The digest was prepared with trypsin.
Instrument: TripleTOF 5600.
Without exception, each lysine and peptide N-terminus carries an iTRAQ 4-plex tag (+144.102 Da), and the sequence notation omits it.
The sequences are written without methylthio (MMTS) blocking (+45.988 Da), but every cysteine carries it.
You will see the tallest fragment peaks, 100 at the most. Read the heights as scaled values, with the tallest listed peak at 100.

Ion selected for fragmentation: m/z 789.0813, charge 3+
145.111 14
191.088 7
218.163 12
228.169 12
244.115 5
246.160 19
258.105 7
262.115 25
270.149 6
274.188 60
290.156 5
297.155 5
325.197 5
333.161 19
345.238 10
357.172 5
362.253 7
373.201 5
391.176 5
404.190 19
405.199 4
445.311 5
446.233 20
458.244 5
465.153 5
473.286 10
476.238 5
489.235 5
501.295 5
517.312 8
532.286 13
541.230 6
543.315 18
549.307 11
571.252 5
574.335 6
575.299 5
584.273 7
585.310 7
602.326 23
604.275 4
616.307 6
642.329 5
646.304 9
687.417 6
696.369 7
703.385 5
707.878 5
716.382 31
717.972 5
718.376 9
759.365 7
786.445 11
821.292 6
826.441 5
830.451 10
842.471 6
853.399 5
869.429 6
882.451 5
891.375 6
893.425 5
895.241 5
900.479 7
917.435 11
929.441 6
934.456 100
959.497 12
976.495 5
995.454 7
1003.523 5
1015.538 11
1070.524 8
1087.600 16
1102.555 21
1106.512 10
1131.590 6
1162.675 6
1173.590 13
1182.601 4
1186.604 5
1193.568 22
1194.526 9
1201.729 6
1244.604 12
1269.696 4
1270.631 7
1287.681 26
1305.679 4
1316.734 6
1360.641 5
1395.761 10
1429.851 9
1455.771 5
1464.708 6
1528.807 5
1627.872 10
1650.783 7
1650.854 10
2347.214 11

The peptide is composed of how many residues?
The peptide has 19 residues.

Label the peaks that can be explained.
274.19  y2
446.23  y4
934.46  y8
1106.51  y10
1650.78  y14
882.45  y15(2+)
246.16  b1
473.29  b3
602.33  b4
786.45  b6
900.48  b7
1316.73  b10
716.38  b11(2+)
1528.81  b12
1627.87  b13
917.44  y8-17
585.31  b4-17
707.88  b11-17(2+)
218.16  a1
357.17  internal-VQE
489.24  internal-PVYE
532.29  internal-KSGD

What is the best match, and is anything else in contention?
TVQELANKSGDPVYEGDVR (confidence 99%)

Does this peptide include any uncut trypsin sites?
1, on the C-terminal side of K8.

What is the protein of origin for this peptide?
Disulfide reductase (DN052_09105, A0A2W1KFS0), residues 103 to 121.

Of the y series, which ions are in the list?
y2, y4, y8, y10, y14 and y15.